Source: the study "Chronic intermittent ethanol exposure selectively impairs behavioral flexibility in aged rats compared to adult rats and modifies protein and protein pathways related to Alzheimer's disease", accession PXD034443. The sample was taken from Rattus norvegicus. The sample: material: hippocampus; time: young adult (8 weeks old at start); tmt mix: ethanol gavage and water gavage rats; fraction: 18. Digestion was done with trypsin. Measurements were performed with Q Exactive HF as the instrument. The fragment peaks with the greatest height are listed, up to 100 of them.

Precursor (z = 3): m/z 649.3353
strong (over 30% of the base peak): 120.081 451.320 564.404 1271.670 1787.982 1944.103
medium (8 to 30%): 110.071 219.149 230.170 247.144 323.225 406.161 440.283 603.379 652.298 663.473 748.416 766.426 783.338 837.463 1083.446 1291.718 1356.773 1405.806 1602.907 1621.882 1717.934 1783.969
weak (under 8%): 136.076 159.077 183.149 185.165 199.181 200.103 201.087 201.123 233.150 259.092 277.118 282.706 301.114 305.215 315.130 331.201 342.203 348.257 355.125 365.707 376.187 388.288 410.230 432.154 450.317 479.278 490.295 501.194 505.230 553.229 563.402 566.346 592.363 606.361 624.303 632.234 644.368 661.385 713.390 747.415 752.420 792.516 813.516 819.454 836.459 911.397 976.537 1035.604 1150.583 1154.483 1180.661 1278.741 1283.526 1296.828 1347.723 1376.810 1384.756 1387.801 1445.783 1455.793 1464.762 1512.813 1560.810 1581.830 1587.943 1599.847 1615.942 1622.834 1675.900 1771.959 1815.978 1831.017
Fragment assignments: y1 at 451.320, y2 at 564.404, y2^2+ at 282.706, y3 at 663.473, y4 at 792.516, y7 at 1035.604, b2 at 247.144, b3 at 376.187, b4 at 505.230, b5 at 652.298, b6 at 783.338, b7 at 911.397, b9 at 1083.446, b10 at 1154.483, b11 at 1283.526, a2 at 219.149, a5 at 624.303, int. QGD at 301.114, int. EVL at 342.203, int. FEE at 406.161, int. MQGD at 432.154, int. FEEF at 553.229, immonium F at 120.081, whole tag at 305.215
Best candidate: VFEEFMQGDAEVLK[+304.2071] (confidence 0.99)
Mods: a TMTpro tag on K14 | Molecular formula: C82[13C]7H137N17[15N]2O27S | Calculated mass: 1944.9828 Da | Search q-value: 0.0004 | From protein: Inositol-trisphosphate 3-kinase A (Itpka, P17105) | Residues: 356-369 | Organism: Rattus norvegicus | Order not shown by the fragments: V1-F2, G8-D9